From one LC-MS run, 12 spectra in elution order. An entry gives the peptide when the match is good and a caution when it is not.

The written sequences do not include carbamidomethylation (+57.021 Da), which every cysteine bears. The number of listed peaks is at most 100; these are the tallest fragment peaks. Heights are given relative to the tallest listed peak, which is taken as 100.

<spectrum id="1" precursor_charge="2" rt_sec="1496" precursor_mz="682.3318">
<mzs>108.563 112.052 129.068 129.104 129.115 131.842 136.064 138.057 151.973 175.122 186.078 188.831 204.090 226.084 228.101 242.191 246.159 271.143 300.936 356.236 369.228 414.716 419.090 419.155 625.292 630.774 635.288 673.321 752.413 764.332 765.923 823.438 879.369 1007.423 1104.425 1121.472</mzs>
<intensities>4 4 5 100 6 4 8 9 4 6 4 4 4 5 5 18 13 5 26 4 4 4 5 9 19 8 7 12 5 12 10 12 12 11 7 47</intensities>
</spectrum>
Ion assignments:
* 175.122 = y1
* 246.159 = y2
* 635.288 = y5
* 764.332 = y6
* 879.369 = y7
* 1007.423 = y8
* 1121.472 = y9
* 625.292 = y10^2
* 242.191 = b2
* 356.236 = b3
* 1104.425 = y9-NH3
* 673.321 = precursor-NH3^2
* 129.115 = immonium R
Proposed peptides:
* LKNQDEMEEAR isolated at M+1	99%
Explained intensity: 41% | Observed mass: 1362.649 Da (M+1 peak)

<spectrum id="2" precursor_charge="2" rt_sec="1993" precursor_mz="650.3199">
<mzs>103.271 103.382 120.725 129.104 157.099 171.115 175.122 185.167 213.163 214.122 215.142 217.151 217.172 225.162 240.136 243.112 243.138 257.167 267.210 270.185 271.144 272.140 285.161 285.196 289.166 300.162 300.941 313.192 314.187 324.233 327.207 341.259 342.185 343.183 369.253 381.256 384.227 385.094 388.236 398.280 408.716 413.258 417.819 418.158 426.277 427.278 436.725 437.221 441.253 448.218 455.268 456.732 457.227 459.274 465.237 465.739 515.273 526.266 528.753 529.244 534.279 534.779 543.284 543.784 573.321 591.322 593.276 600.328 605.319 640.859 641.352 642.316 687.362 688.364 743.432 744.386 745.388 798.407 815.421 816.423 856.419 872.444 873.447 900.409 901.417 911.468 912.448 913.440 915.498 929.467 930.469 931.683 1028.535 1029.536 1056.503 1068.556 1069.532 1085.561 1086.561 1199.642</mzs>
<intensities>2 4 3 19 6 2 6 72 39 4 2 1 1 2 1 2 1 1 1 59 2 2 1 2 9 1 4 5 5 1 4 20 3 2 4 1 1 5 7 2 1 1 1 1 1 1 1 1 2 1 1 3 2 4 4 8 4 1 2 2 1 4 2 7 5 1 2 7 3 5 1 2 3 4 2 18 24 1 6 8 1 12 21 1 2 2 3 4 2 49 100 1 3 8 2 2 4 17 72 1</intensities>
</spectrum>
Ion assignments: none
Proposed peptides: unassigned
Observed mass: 1298.625 Da

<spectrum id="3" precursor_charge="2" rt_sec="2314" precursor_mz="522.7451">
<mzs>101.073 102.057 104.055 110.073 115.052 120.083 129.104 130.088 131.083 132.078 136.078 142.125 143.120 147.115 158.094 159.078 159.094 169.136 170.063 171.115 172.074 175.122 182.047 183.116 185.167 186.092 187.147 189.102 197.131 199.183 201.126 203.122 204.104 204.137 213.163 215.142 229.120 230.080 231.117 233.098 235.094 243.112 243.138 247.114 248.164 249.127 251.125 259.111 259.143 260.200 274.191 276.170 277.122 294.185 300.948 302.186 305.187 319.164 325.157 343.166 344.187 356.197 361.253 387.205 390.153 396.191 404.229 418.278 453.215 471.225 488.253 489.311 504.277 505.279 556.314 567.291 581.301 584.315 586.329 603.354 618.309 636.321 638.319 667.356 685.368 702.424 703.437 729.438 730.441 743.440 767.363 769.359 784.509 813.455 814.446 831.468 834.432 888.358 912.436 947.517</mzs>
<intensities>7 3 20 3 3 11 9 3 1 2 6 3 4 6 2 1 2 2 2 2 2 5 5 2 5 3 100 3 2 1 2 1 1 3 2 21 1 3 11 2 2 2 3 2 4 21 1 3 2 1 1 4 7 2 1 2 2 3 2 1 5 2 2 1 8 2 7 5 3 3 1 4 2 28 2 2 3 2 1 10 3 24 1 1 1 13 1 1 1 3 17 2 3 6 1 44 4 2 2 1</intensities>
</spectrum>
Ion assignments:
* 175.122 = y1
* 276.170 = y2
* 404.229 = y3
* 505.279 = y4
* 636.321 = y5
* 767.363 = y6
* 277.122 = b2
* 158.094 = y1-NH3
* 259.143 = y2-NH3
* 387.205 = y3-NH3
* 488.253 = y4-NH3
* 618.309 = y5-H2O
* 259.111 = b2-H2O
* 390.153 = b3-H2O
* 102.057 = a1
* 249.127 = a2
* 101.073 = immonium Q
* 104.055 = immonium M
* 120.083 = immonium F
Proposed peptides:
* EFMMTQTR isolated at M+1	99%
Explained intensity: 31% | Protein match: Pyruvate:ferredoxin (Flavodoxin) oxidoreductase (nifJ, A0AAW8R9F2) | Position in protein: 1132-1139 | Observed mass: 1043.476 Da (M+1 peak)

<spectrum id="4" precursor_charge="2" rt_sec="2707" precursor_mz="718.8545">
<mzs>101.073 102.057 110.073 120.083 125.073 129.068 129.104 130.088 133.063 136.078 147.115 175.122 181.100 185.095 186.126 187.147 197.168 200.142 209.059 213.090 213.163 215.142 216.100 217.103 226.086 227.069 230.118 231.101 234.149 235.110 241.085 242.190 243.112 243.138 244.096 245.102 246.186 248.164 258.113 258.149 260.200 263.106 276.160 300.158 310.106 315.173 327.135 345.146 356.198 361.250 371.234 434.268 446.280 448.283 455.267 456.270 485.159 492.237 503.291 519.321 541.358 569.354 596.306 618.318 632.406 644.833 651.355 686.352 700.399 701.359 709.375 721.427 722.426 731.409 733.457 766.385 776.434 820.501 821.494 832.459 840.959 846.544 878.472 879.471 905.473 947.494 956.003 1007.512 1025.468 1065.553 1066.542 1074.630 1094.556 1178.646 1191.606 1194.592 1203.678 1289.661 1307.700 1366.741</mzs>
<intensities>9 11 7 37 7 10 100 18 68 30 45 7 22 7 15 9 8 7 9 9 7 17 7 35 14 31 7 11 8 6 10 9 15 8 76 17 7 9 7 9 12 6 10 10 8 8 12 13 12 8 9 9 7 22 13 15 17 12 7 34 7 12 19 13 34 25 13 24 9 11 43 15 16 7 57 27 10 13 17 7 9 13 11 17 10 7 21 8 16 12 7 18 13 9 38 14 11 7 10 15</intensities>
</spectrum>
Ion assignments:
* 147.115 = y1
* 276.160 = y2
* 503.291 = y4
* 618.318 = y5
* 731.409 = y6
* 878.472 = y7
* 1007.512 = y8
* 1094.556 = y9
* 1191.606 = y10
* 596.306 = y10^2
* 644.833 = y11^2
* 245.102 = b2
* 129.104 = y1-H2O
* 130.088 = y1-NH3
* 258.149 = y2-H2O
* 181.100 = b2-CH4SO
* 217.103 = a2
* 686.352 = precursor-CH4SO^2
* 101.073 = immonium Q
* 102.057 = immonium E
* 120.083 = immonium F
* 879.471 = y7+i
Proposed peptides:
* M[Oxidation]PPSEFIDQVEK isolated at M+1	99%
Explained intensity: 30% | Observed mass: 1435.694 Da (M+1 peak)

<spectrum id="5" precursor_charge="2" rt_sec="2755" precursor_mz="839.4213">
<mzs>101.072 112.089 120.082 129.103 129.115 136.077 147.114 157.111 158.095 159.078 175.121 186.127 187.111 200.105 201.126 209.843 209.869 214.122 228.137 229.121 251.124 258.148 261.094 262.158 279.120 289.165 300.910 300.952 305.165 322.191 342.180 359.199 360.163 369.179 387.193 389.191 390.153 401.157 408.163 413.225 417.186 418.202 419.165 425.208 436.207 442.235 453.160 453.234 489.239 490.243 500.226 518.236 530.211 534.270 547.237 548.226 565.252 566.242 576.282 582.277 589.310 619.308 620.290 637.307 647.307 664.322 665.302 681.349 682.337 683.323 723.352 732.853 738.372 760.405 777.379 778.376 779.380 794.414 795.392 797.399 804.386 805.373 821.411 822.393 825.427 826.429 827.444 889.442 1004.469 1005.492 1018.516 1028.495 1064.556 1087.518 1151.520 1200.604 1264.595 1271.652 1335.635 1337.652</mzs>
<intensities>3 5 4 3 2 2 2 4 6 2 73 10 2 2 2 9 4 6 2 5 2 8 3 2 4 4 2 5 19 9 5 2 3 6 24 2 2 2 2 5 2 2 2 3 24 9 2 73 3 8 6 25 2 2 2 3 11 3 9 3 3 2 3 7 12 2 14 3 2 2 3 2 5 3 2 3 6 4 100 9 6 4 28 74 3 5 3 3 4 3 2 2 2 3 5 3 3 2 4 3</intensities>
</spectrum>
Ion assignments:
* 175.121 = y1
* 289.165 = y2
* 418.202 = y3
* 576.282 = y5
* 647.307 = y6
* 760.405 = y7
* 889.442 = y8
* 1004.469 = y9
* 1151.520 = y10
* 1264.595 = y11
* 1335.635 = y12
* 214.122 = b2
* 342.180 = b3
* 413.225 = b4
* 157.111 = y1-H2O
* 158.095 = y1-NH3
* 1087.518 = y10-CH4SO
* 1200.604 = y11-CH4SO
* 723.352 = y13-H2O^2
* 186.127 = a2
* 101.072 = immonium Q
* 112.089 = immonium R-NH3
* 129.115 = immonium R
Proposed peptides:
* NVQALM[Oxidation]DELAGTENR isolated at M+1	90%
Explained intensity: 22% | Observed mass: 1676.828 Da (M+1 peak)

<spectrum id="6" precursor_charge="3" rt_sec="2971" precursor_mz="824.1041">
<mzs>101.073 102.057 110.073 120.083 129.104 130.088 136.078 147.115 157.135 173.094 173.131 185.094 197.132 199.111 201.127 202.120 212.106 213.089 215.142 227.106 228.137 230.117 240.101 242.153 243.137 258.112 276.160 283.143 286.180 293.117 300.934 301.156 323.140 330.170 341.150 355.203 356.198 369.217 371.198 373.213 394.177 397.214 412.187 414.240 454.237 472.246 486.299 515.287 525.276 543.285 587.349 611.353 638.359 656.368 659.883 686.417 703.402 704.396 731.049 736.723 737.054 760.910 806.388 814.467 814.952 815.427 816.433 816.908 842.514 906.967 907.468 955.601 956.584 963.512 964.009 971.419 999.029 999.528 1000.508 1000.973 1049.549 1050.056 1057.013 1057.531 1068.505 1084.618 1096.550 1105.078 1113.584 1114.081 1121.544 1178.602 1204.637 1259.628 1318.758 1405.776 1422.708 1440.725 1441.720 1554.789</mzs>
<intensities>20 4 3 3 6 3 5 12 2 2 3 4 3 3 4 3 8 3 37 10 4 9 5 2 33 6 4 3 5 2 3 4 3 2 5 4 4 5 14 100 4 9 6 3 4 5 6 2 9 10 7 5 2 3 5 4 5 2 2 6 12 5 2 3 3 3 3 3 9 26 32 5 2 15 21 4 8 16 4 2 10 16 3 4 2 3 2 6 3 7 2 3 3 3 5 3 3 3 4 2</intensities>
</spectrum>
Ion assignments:
* 147.115 = y1
* 276.160 = y2
* 373.213 = y3
* 486.299 = y4
* 587.349 = y5
* 686.417 = y6
* 842.514 = y8
* 955.601 = y9
* 611.353 = y11^2
* 1318.758 = y12
* 659.883 = y12^2
* 1405.776 = y13
* 703.402 = y13^2
* 760.910 = y14^2
* 906.967 = y16^2
* 963.512 = y17^2
* 999.029 = y18^2
* 1049.549 = y19^2
* 1113.584 = y20^2
* 243.137 = b2
* 371.198 = b3
* 472.246 = b4
* 543.285 = b5
* 656.368 = b6
* 129.104 = y1-H2O
* 130.088 = y1-NH3
* 355.203 = y3-H2O
* 816.433 = y15-H2O^2
* 1105.078 = y20-NH3^2
* 454.237 = b4-H2O
* 525.276 = b5-H2O
* 638.359 = b6-H2O
* 215.142 = a2
* 515.287 = a5
* 173.094 = int. TA
* 173.131 = int. VT-CO
* 185.094 = int. SP
* 199.111 = int. PE-CO
* 201.127 = int. VT
* 202.120 = int. QT-CO
* 212.106 = int. QT-H2O
* 227.106 = int. PE
* 230.117 = int. QT
* 240.101 = int. EQ-H2O
* 258.112 = int. EQ
* 283.143 = int. QTA-H2O
* 286.180 = int. TAI
* 293.117 = int. YE
* 301.156 = int. QTA
* 414.240 = int. QTAI
* 101.073 = immonium Q
* 102.057 = immonium E
* 110.073 = immonium H
* 136.078 = immonium Y
* 907.468 = y16^2+i
* 964.009 = y17^2+i
* 999.528 = y18^2+i
* 1050.056 = y19^2+i
* 1114.081 = y20^2+i
Proposed peptides:
* LEQTAIYEDSPHEIGVVTIPEK isolated at M+2	99%
Explained intensity: 80% | Observed mass: 2469.290 Da (M+2 peak)

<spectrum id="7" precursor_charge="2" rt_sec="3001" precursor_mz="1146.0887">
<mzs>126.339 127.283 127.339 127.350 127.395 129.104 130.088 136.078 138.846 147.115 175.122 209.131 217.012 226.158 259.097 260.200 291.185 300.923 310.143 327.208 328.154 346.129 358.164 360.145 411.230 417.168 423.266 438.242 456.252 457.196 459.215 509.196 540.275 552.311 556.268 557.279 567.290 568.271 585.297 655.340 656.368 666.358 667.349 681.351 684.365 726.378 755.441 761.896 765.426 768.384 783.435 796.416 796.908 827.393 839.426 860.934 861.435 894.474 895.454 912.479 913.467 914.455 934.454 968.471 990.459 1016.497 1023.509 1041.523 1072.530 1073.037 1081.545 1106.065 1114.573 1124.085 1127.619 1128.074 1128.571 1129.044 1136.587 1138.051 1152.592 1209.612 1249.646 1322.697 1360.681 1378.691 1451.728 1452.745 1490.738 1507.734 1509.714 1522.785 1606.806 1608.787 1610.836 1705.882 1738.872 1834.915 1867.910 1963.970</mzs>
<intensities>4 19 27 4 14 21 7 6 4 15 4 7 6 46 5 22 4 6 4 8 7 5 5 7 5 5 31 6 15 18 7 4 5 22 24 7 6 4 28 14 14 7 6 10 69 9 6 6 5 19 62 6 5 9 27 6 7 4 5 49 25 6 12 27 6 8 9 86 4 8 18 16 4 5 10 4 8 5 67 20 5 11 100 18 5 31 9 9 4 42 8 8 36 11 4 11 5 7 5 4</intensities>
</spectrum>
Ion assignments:
* 147.115 = y1
* 260.200 = y2
* 423.266 = y3
* 552.311 = y4
* 681.351 = y5
* 768.384 = y6
* 839.426 = y7
* 968.471 = y8
* 1081.545 = y9
* 1152.592 = y10
* 1249.646 = y11
* 1378.691 = y12
* 1507.734 = y13
* 1606.806 = y14
* 1705.882 = y15
* 1834.915 = y16
* 1963.970 = y17
* 226.158 = b2
* 327.208 = b3
* 456.252 = b4
* 585.297 = b5
* 684.365 = b6
* 783.435 = b7
* 912.479 = b8
* 1041.523 = b9
* 1209.612 = b11
* 1322.697 = b12
* 726.378 = b13^2
* 1522.785 = b14
* 761.896 = b14^2
* 1738.872 = b16
* 1867.910 = b17
* 934.454 = b17^2
* 1072.530 = b19^2
* 129.104 = y1-H2O
* 130.088 = y1-NH3
* 1360.681 = y12-H2O
* 209.131 = b2-NH3
* 438.242 = b4-H2O
* 567.290 = b5-H2O
* 568.271 = b5-NH3
* 666.358 = b6-H2O
* 765.426 = b7-H2O
* 894.474 = b8-H2O
* 895.454 = b8-NH3
* 1023.509 = b9-H2O
* 796.416 = b15-H2O^2
* 796.908 = b15-NH3^2
* 860.934 = b16-H2O^2
* 656.368 = a6
* 755.441 = a7
* 1136.587 = precursor-H2O^2
* 259.097 = int. EE
* 310.143 = int. PTE-H2O
* 328.154 = int. PTE
* 346.129 = int. SEE
* 358.164 = int. EEV
* 360.145 = int. TEE
* 411.230 = int. EPAI
* 417.168 = int. EASE
* 457.196 = int. PTEE
* 459.215 = int. TEEV
* 509.196 = int. SEEY
* 556.268 = int. PTEEV
* 655.340 = int. PTEEVV
* 136.078 = immonium Y
* 861.435 = b16-H2O^2+i
* 1073.037 = b19^2+i
Proposed peptides:
* KPTEEVVEEPAIEASEEYLK isolated at M+1	99%
Explained intensity: 81% | Protein match: Large-conductance mechanosensitive channel (mscL, A0A2R8A3B7) | Position in protein: 103-122 | Observed mass: 2290.163 Da (M+1 peak)

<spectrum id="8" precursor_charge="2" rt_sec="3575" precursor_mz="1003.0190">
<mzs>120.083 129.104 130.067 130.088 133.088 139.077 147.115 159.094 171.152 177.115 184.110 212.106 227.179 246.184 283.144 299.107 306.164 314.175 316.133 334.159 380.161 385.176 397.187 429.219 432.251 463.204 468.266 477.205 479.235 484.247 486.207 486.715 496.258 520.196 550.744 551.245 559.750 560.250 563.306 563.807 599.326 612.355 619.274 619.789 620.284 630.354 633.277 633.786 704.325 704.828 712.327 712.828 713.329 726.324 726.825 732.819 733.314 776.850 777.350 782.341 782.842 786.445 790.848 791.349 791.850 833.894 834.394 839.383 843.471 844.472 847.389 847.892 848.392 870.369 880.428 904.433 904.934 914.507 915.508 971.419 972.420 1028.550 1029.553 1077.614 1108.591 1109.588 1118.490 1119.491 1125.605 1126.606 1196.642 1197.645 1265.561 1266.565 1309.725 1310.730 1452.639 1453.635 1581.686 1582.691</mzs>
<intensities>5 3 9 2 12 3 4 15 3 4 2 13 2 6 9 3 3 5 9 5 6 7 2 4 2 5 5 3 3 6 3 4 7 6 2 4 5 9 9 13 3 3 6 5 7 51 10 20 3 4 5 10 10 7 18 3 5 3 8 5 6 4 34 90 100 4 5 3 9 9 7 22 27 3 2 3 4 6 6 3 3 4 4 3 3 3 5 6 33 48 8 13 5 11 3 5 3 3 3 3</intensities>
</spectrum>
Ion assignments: none
Proposed peptides: unknown
Observed mass: 2004.023 Da

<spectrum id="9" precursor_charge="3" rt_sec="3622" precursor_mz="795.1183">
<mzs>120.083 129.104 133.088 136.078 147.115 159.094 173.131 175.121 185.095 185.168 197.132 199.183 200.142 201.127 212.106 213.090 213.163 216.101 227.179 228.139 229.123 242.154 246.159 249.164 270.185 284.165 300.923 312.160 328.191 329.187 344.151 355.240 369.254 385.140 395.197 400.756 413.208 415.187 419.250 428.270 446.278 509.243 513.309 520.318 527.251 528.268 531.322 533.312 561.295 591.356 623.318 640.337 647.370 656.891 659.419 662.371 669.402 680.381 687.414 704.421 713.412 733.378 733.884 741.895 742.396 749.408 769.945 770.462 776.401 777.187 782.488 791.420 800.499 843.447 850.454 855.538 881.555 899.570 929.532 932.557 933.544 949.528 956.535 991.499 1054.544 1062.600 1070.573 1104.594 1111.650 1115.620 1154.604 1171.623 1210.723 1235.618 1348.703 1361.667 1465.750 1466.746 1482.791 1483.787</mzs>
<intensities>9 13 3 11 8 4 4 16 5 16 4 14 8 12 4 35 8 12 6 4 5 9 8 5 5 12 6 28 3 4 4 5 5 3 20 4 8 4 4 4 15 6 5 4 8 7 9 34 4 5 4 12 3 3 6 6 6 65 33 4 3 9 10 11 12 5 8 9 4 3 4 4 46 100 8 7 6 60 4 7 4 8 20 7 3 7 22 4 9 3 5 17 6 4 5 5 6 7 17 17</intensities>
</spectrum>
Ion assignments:
* 175.121 = y1
* 246.159 = y2
* 446.278 = y4
* 533.312 = y5
* 680.381 = y6
* 843.447 = y7
* 956.535 = y8
* 1070.573 = y9
* 1171.623 = y10
* 1482.791 = y13
* 741.895 = y13^2
* 791.420 = y14^2
* 531.322 = b5
* 687.414 = b7
* 800.499 = b8
* 400.756 = b8^2
* 899.570 = b9
* 1111.650 = b11
* 1210.723 = b12
* 713.412 = b14^2
* 428.270 = y4-H2O
* 662.371 = y6-H2O
* 1154.604 = y10-NH3
* 1465.750 = y13-NH3
* 733.378 = y13-NH3^2
* 513.309 = b5-H2O
* 669.402 = b7-H2O
* 782.488 = b8-H2O
* 881.555 = b9-H2O
* 659.419 = a7
* 173.131 = int. TV-CO
* 185.095 = int. PD-CO
* 185.168 = int. VI-CO
* 197.132 = int. VP
* 200.142 = int. NL-CO
* 201.127 = int. TV
* 213.090 = int. PD
* 213.163 = int. VI
* 216.101 = int. TN
* 228.139 = int. NL
* 270.185 = int. GVI
* 312.160 = int. VPD
* 329.187 = int. TNL
* 369.254 = int. VGVI
* 413.208 = int. PDVT
* 527.251 = int. PDVTN
* 640.337 = int. PDVTNL
* 120.083 = immonium F
* 136.078 = immonium Y
* 733.884 = y13-NH3^2+i
* 742.396 = y13^2+i
* 1466.746 = y13-NH3+i
* 1483.787 = y13+i
Proposed peptides:
* KTTTVGVIVPDVTNLYFSSLAR isolated at M+2	99%
Explained intensity: 74% | Protein match: Catabolite control protein A (ccpA, A0A4R9CF12) | Position in protein: 62-83 | Observed mass: 2382.333 Da (M+2 peak)

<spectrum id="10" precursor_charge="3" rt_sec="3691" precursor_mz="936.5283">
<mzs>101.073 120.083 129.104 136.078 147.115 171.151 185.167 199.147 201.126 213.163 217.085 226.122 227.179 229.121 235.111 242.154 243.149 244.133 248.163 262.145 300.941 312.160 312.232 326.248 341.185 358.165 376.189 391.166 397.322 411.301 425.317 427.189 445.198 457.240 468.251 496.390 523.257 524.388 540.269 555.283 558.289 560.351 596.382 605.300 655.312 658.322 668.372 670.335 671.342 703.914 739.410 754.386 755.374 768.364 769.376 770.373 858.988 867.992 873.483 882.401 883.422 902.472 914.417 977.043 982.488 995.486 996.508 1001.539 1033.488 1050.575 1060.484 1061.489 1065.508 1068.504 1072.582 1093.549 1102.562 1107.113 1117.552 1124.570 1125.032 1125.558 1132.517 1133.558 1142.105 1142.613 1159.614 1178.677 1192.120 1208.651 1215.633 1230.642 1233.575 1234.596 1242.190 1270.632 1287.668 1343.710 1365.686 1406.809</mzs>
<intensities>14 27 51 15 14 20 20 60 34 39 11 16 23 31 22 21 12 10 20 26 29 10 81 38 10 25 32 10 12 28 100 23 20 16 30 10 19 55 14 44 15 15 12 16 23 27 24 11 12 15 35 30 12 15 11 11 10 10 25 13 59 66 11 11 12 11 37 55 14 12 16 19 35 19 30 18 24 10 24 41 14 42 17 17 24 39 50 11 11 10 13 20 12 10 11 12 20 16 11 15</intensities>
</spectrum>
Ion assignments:
* 147.115 = y1
* 248.163 = y2
* 468.251 = y4
* 555.283 = y5
* 668.372 = y6
* 739.410 = y7
* 902.472 = y8
* 1001.539 = y9
* 1072.582 = y10
* 1159.614 = y11
* 1287.668 = y12
* 199.147 = b2
* 312.232 = b3
* 425.317 = b4
* 524.388 = b5
* 1406.809 = b13
* 867.992 = b16^2
* 129.104 = y1-H2O
* 858.988 = b16-H2O^2
* 171.151 = a2
* 397.322 = a4
* 496.390 = a5
* 312.160 = int. VPD
* 326.248 = int. VIL
* 341.185 = int. PDK
* 358.165 = int. EVE
* 655.312 = int. PDKANE
* 101.073 = immonium Q
* 136.078 = immonium Y
Proposed peptides:
* VVILVPDKANEVELQSAVYALSGYTK isolated at M+1	99%
Explained intensity: 41% | Protein match: Cellulose synthase (CKN69_04575, A0A7Z8CZB3) | Position in protein: 192-217 | Observed mass: 2806.563 Da (M+1 peak)

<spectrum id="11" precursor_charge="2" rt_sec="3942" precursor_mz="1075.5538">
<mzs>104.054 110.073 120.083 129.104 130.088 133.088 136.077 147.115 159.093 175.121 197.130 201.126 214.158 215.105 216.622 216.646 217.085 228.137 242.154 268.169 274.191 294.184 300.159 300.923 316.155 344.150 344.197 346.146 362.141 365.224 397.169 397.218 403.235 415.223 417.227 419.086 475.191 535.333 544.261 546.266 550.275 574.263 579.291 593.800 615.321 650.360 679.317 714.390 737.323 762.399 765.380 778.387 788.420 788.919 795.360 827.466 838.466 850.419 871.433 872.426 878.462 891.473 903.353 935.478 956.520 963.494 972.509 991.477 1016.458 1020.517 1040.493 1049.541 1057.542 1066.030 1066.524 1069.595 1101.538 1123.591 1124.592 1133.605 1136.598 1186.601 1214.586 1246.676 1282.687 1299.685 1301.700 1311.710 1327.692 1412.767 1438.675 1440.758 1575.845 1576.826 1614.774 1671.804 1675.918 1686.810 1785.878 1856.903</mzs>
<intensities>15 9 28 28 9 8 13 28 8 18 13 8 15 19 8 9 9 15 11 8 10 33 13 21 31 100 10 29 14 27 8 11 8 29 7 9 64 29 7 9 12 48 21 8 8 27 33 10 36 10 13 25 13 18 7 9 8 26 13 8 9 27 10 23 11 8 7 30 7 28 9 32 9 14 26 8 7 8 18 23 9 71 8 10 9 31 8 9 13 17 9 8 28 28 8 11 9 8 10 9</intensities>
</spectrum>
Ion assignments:
* 147.115 = y1
* 294.184 = y2
* 365.224 = y3
* 535.333 = y5
* 650.360 = y6
* 765.380 = y7
* 878.462 = y8
* 935.478 = y9
* 1049.541 = y10
* 1186.601 = y11
* 593.800 = y11^2
* 1299.685 = y12
* 1412.767 = y13
* 1575.845 = y14
* 788.420 = y14^2
* 344.150 = b3
* 475.191 = b4
* 574.263 = b5
* 737.323 = b6
* 850.419 = b7
* 963.494 = b8
* 1214.586 = b10
* 1614.774 = b14
* 1671.804 = b15
* 129.104 = y1-H2O
* 130.088 = y1-NH3
* 316.155 = a3
* 546.266 = a5
* 1066.030 = precursor-H2O^2
* 1066.524 = precursor-NH3^2
* 242.154 = int. GLA
* 104.054 = immonium M
* 110.073 = immonium H
* 120.083 = immonium F
* 136.077 = immonium Y
* 788.919 = y14^2+i
Proposed peptides:
* DDIMVYLIHNGLDDGLAFK isolated at M+1	99%
Explained intensity: 53% | Observed mass: 2149.093 Da (M+1 peak)

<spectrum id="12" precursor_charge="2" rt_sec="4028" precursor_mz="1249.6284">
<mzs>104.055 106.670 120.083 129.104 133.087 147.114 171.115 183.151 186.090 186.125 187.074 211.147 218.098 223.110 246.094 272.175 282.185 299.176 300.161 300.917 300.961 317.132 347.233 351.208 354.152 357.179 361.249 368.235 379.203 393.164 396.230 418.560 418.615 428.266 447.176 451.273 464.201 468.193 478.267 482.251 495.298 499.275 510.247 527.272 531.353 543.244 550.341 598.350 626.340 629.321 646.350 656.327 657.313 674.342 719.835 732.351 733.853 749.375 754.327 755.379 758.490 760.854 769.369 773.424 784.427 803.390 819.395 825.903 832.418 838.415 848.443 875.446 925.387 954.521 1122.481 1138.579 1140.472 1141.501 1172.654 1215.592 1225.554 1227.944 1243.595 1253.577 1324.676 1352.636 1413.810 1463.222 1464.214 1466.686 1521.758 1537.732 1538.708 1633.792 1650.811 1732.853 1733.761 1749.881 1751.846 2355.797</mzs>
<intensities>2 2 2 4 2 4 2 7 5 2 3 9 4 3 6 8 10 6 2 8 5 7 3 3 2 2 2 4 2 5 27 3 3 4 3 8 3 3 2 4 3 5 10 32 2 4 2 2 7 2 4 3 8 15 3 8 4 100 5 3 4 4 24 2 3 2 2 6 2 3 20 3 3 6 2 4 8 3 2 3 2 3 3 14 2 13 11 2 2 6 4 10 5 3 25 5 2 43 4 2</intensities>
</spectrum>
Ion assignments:
* 223.110 = y2
* 354.152 = y3
* 468.193 = y4
* 749.375 = y7
* 848.443 = y8
* 754.327 = b7
* 925.387 = b9
* 1140.472 = b11
* 1253.577 = b12
* 1352.636 = b13
* 1466.686 = b14
* 733.853 = b14^2
* 1537.732 = b15
* 769.369 = b15^2
* 1650.811 = b16
* 825.903 = b16^2
* 1749.881 = b17
* 875.446 = b17^2
* 1138.579 = b22^2
* 732.351 = y7-NH3
* 1122.481 = b11-H2O
* 760.854 = b15-NH3^2
* 1633.792 = b16-NH3
* 1732.853 = b17-NH3
* 183.151 = int. PL-CO
* 186.090 = int. NA
* 187.074 = int. EG
* 211.147 = int. PL
* 218.098 = int. NM-CO
* 246.094 = int. NM
* 282.185 = int. PLA
* 299.176 = int. NAI
* 317.132 = int. ANM
* 393.164 = int. NMF
* 396.230 = int. PLAN
* 464.201 = int. ANMF
* 527.272 = int. PLANM
* 674.342 = int. PLANMF
* 104.055 = immonium M
* 120.083 = immonium F
Proposed peptides:
* VEGMEAHGNSQIVNAIVPLANMFG	99%
Explained intensity: 68% | Observed mass: 2497.242 Da

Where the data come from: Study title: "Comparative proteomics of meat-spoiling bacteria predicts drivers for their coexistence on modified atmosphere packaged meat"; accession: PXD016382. Sample details: material: bacterial cells; medium: meat simulation medium; time: exponential growth phase. Proteolysis was carried out with trypsin. Recorded with HCD fragmentation (instrument: Q Exactive HF-X).